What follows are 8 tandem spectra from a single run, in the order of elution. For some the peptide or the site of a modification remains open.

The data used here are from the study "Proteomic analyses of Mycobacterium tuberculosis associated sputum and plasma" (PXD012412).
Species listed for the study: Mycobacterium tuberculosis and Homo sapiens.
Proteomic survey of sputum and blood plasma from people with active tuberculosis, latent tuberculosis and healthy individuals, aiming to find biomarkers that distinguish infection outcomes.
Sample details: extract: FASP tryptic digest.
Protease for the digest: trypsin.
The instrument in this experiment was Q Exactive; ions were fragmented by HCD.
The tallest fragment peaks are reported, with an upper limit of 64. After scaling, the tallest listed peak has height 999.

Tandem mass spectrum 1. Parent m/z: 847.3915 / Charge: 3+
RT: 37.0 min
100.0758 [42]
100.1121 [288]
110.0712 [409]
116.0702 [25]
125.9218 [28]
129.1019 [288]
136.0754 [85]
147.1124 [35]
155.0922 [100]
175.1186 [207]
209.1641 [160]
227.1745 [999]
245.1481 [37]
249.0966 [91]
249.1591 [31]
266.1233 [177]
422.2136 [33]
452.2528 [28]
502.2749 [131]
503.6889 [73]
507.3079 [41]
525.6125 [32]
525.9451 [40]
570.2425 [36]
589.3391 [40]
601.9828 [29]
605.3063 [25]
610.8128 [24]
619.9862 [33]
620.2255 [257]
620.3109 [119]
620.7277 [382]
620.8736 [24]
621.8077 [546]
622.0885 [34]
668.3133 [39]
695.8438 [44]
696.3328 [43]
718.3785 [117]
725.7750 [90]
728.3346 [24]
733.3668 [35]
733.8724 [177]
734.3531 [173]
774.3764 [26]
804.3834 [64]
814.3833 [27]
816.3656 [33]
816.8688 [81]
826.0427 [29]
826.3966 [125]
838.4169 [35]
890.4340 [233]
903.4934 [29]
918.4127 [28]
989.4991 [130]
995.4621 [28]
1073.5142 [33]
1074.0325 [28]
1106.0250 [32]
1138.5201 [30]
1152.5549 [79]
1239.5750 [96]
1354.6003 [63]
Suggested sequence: HQGVM[Oxidation]VGMGQKDCYVGDEAQSKR as its M+1 isotope
ID confidence: 85%
Other candidates: something unlisted [15%]
Modified residues: oxidation on M5; Share of listed intensity explained: 25%; Protein: Beta-actin-like protein 2 (ACTBL2, Q562R1); Protein's organism: Homo sapiens
Fragment matches:
175.1186: y1
589.3391: y5
718.3785: y6
890.4340: y8
989.4991: y9
1152.5549: y10
266.1233: b2
422.2136: b4
668.3133: b6
249.0966: b2-NH3
816.3656: b15-H2O(2+)
110.0712: imm H
136.0754: imm Y
816.8688: b15-H2O(2+) 13C

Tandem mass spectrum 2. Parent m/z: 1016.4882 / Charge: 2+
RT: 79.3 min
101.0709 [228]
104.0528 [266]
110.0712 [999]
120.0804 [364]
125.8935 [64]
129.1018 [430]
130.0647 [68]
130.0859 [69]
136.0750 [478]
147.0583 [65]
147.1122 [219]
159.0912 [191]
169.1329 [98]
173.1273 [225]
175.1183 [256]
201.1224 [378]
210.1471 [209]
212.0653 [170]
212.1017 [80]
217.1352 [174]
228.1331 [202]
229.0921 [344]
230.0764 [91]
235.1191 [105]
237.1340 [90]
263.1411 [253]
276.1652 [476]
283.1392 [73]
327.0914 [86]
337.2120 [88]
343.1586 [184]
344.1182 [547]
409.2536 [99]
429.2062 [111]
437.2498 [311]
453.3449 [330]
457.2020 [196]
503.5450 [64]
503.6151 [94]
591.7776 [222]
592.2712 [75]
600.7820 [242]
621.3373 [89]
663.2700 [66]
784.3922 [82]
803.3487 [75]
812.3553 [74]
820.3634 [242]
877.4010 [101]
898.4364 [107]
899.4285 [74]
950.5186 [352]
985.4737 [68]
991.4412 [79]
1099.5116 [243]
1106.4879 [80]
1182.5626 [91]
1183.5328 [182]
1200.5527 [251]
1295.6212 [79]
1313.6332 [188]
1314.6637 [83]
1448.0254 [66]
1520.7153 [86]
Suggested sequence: SIVHPSYNSNTLNNDIML
ID confidence: 99%
Other candidates: none
Modified residues: none; Share of listed intensity explained: 58%; Protein: Serine protease 1 (PRSS1, P00760); Protein's organism: Bos taurus; Specificity: one end was not made by the enzyme
Fragment matches:
263.1411: y2
201.1224: b2
437.2498: b4
621.3373: b6
784.3922: b7
898.4364: b8
985.4737: b9
1099.5116: b10
1200.5527: b11
600.7820: b11(2+)
1313.6332: b12
1182.5626: b11-H2O
1183.5328: b11-NH3
591.7776: b11-H2O(2+)
592.2712: b11-NH3(2+)
1295.6212: b12-H2O
820.3634: b15-NH3(2+)
173.1273: a2
409.2536: a4
228.1331: internal-LN
229.0921: internal-NN
230.0764: internal-ND
235.1191: internal-HP
237.1340: internal-VH
343.1586: internal-NDI
344.1182: internal-NND
457.2020: internal-LNND
663.2700: internal-PSYNSN
104.0528: imm M
110.0712: imm H
136.0750: imm Y

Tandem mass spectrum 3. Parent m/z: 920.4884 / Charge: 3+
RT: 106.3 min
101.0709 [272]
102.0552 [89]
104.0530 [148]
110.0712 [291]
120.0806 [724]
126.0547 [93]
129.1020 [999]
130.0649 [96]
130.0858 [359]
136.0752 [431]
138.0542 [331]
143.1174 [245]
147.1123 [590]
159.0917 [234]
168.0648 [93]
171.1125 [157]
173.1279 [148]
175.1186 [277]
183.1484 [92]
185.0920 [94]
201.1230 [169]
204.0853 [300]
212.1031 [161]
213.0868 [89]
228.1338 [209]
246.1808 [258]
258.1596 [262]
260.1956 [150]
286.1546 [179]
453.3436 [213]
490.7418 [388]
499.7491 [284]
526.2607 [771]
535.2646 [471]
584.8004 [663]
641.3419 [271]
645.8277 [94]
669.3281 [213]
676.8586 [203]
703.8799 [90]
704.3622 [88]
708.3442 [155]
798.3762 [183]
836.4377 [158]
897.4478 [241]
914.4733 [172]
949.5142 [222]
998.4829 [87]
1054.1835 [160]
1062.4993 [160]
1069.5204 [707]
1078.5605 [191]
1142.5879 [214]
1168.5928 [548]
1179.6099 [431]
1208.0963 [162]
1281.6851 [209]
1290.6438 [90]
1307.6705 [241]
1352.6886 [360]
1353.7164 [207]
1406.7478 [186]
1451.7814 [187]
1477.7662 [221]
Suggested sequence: SVRPNDEVTAVLAVQTELKECMVVK as its M+1 isotope
ID confidence: 99%
Other candidates: none
Modified residues: none; Share of listed intensity explained: 68%; Protein: Prolactin-inducible protein (PIP, P12273); Protein's organism: Homo sapiens
Fragment matches:
147.1123: y1
246.1808: y2
173.1279: y3(2+)
708.3442: y6
836.4377: y7
949.5142: y8
1078.5605: y9
1179.6099: y10
1307.6705: y11
1406.7478: y12
703.8799: y12(2+)
1477.7662: y13
669.3281: b6
798.3762: b7
897.4478: b8
998.4829: b9
499.7491: b9(2+)
1069.5204: b10
535.2646: b10(2+)
1168.5928: b11
584.8004: b11(2+)
1281.6851: b12
641.3419: b12(2+)
676.8586: b13(2+)
1451.7814: b14
129.1020: y1-H2O
130.0858: y1-NH3
1290.6438: y11-NH3
645.8277: y11-NH3(2+)
490.7418: b9-H2O(2+)
526.2607: b10-H2O(2+)
914.4733: precursor-NH3(3+)
143.1174: internal-AV-CO
171.1125: internal-AV
201.1230: internal-VT
212.1031: internal-PN
228.1338: internal-VQ
101.0709: imm Q
102.0552: imm E
104.0530: imm M

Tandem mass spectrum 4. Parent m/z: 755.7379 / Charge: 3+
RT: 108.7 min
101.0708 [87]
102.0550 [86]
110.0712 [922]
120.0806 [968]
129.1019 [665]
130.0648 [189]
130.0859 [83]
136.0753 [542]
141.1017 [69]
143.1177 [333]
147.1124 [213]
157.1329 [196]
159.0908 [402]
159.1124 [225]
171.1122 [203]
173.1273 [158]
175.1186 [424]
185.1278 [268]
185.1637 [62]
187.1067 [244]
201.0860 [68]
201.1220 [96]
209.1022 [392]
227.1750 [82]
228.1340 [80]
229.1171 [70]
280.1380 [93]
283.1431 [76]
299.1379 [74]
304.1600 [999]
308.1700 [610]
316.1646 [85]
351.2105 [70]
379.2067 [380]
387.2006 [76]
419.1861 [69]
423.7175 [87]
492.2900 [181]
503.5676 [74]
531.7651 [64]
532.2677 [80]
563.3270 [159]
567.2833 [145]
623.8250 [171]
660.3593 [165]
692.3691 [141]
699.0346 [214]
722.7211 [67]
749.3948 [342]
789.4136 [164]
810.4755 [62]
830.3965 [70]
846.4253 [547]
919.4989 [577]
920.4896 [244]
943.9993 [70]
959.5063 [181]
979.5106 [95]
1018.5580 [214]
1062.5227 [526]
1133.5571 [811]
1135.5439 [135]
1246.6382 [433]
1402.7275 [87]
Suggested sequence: VAHALAEGLGVIACIGEKLDER as its M+1 isotope
ID confidence: 99%
Other candidates: none
Modified residues: none; Share of listed intensity explained: 66%; Protein: Triosephosphate isomerase (TPI1, P60174); Protein's organism: Homo sapiens
Fragment matches:
175.1186: y1
304.1600: y2
419.1861: y3
532.2677: y4
660.3593: y5
789.4136: y6
846.4253: y7
423.7175: y7(2+)
959.5063: y8
1062.5227: y9
531.7651: y9(2+)
1133.5571: y10
567.2833: y10(2+)
1246.6382: y11
623.8250: y11(2+)
1402.7275: y13
171.1122: b2
308.1700: b3
379.2067: b4
492.2900: b5
563.3270: b6
692.3691: b7
749.3948: b8
919.4989: b10
1018.5580: b11
143.1177: a2
351.2105: a4
157.1329: internal-AL-CO
185.1278: internal-AL
201.0860: internal-AE
201.1220: internal-LD-CO
209.1022: internal-AH
228.1340: internal-GLG
229.1171: internal-LD
280.1380: internal-AHA
102.0550: imm E
110.0712: imm H

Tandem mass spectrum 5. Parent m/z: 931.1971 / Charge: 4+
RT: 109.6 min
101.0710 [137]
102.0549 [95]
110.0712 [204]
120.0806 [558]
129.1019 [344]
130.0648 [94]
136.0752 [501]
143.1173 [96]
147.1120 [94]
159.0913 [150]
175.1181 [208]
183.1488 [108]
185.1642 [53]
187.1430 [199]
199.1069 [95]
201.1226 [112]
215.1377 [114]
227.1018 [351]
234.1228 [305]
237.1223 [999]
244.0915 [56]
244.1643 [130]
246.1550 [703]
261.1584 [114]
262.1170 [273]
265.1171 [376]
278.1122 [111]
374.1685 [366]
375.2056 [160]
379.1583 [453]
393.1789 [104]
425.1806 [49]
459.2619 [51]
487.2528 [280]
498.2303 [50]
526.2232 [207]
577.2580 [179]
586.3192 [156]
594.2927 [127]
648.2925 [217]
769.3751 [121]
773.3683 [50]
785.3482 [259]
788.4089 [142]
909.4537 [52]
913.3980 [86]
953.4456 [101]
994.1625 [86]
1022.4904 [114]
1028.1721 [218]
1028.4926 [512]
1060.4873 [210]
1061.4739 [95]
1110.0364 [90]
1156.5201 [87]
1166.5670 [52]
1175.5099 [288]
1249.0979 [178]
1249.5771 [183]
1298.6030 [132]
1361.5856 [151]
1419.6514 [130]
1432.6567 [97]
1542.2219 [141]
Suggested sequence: TYNFLPEFLVSTQKTYGADLASVDFQHASEDAR as its M+1 isotope
ID confidence: 95%
Other candidates: none
Modified residues: none; Share of listed intensity explained: 71%; Protein: Leukocyte elastase inhibitor (SERPINB1, P30740); Protein's organism: Homo sapiens
Fragment matches:
175.1181: y1
246.1550: y2
577.2580: y5
648.2925: y6
785.3482: y7
393.1789: y7(2+)
913.3980: y8
1060.4873: y9
1175.5099: y10
1361.5856: y12
1432.6567: y13
773.3683: y14(2+)
1249.0979: y23(2+)
1298.6030: y24(2+)
1028.1721: y28(3+)
265.1171: b2
379.1583: b3
526.2232: b4
1022.4904: b18-NH3(2+)
237.1223: a2
498.2303: a4
199.1069: internal-PE-CO
227.1018: internal-PE
234.1228: internal-NF-CO
244.0915: internal-GAD
261.1584: internal-FL
262.1170: internal-NF
278.1122: internal-YN
374.1685: internal-PEF
425.1806: internal-YNF
487.2528: internal-FLPE
586.3192: internal-PEFLV
101.0710: imm Q
102.0549: imm E
110.0712: imm H
120.0806: imm F
136.0752: imm Y

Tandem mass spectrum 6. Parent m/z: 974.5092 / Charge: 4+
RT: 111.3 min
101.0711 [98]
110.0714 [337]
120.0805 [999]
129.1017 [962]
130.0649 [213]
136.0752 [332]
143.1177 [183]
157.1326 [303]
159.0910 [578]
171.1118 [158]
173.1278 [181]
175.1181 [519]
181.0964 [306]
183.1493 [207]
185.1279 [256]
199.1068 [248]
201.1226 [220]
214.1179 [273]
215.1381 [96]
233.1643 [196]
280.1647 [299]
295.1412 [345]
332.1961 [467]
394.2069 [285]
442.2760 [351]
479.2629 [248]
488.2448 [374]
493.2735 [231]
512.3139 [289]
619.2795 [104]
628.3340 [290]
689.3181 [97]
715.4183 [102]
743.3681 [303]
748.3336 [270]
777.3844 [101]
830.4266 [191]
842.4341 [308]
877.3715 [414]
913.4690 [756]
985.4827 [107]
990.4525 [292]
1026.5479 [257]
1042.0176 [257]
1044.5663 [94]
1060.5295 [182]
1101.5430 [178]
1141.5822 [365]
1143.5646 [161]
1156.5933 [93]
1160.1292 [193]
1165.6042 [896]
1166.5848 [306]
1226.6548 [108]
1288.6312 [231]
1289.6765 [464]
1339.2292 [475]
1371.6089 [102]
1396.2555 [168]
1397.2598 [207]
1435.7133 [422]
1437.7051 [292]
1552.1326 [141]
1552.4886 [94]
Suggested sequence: ITAVCKVPDESEVVVERDIILDN[Deamidated]PTLTLEVLNEAR as its M+1 isotope
ID confidence: 50%
Other candidates: ITAVCKVPDESEVVVERDIILDNPTLTLEVLNEAR as its M+2 isotope [10%]; something unlisted [40%]
Either deamidation, or the instrument picked a heavier isotope.
Fragment matches under the best match:
175.1181: y1
830.4266: y7
1044.5663: y9
1060.5295: y28(3+)
215.1381: b2
488.2448: b5
715.4183: b7
1143.5646: b11
985.4827: b18(2+)
1042.0176: b19(2+)
1026.5479: y9-H2O

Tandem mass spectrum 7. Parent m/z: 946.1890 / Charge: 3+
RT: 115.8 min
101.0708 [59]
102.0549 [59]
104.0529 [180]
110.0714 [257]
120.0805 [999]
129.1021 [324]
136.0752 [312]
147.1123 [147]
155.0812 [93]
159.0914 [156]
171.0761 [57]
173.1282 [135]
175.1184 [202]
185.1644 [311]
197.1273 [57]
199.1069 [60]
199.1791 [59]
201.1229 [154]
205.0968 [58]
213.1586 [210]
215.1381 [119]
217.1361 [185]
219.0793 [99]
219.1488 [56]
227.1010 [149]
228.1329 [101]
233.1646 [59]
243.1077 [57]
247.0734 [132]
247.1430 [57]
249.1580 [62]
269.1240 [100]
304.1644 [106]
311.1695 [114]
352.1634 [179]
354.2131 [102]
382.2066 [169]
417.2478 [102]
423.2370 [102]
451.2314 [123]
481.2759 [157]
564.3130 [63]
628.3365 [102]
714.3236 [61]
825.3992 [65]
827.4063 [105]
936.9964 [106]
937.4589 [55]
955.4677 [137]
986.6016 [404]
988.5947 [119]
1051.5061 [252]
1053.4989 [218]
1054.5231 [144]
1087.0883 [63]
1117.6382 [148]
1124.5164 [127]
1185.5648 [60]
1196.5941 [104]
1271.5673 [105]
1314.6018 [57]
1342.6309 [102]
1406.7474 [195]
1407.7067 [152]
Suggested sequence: VLFGFVPETKEELQVMPGNIVFVLK as its M+3 isotope
ID confidence: 90%
Other candidates: none
Modified residues: none; Share of listed intensity explained: 43%; Protein: Neutrophil cytosol factor 2 (NCF2, P19878); Protein's organism: Homo sapiens
Fragment matches:
147.1123: y1
986.6016: y9
1117.6382: y10
213.1586: b2
417.2478: b4
564.3130: b5
129.1021: y1-H2O
185.1644: a2
269.1240: internal-PGN
304.1644: internal-GFV
352.1634: internal-FGF
382.2066: internal-PGNI
451.2314: internal-FGFV
481.2759: internal-PGNIV
714.3236: internal-PETKEE
101.0708: imm Q
102.0549: imm E
104.0529: imm M
120.0805: imm F

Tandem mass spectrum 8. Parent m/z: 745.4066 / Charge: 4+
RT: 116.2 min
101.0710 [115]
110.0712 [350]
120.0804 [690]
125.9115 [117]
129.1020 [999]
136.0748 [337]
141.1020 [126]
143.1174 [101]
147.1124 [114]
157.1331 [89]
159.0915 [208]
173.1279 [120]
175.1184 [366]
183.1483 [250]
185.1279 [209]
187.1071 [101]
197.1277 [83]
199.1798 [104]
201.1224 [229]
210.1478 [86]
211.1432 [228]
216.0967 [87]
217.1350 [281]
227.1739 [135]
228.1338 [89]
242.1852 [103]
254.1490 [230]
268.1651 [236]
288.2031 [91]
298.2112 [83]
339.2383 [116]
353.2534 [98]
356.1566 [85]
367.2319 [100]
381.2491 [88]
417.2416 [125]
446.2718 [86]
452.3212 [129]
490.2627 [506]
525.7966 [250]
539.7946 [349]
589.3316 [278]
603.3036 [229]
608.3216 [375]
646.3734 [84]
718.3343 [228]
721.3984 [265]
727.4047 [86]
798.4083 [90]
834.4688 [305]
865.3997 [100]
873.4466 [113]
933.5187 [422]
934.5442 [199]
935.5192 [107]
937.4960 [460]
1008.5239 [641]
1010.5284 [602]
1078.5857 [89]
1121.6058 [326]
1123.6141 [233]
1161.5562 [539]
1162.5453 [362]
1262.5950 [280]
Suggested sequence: KALTGHLEEVVLALLKTPAQFDADELR as its M+1 isotope
ID confidence: 65%
Other candidates: KALTGHLEEVVLALLKTPAQ[Deamidated]FDADELR [20%]
Either deamidation, or the instrument picked a heavier isotope.
Protein: Annexin A1 (ANXA1, P04083); Protein's organism: Homo sapiens
Fragment matches under the best match:
175.1184: y1
288.2031: y2
417.2416: y3
603.3036: y5
718.3343: y6
865.3997: y7
1161.5562: y10
1262.5950: y11
490.2627: b9(2+)
1078.5857: b10
539.7946: b10(2+)
589.3316: b11(2+)
298.2112: internal-LAL
101.0710: imm Q
110.0712: imm H
120.0804: imm F